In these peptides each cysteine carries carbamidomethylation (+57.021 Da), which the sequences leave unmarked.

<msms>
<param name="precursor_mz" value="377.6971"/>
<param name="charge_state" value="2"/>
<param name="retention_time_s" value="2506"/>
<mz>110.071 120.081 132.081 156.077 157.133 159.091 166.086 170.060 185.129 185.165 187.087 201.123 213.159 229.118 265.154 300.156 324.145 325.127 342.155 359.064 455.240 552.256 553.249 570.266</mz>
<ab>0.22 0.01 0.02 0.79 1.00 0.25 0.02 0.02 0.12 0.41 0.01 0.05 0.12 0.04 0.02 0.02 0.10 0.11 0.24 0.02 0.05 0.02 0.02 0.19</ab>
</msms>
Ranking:
1. AIDLWH: highly likely, 95%
PTMs: none
Elemental formula: C36H51N9O9
Calculated monoisotopic mass: 753.3810 Da
Bonds covered: 4 of 5
Precursor neutral mass: 753.380 Da
Stretches of unproven order: A1-I2
Explained peaks: 156.077 -> y1+; 342.155 -> y2+; 455.240 -> y3+; 570.266 -> y4+; 185.129 -> b2+; 300.156 -> b3+; 324.145 -> y2-H2O+; 552.256 -> y4-H2O+; 157.133 -> a2+; 201.123 -> internal ID-CO; 229.118 -> internal ID; 110.071 -> immonium H; 159.091 -> immonium W

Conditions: The sample analysed here came from Homo sapiens. Fragmentation was carried out by HCD.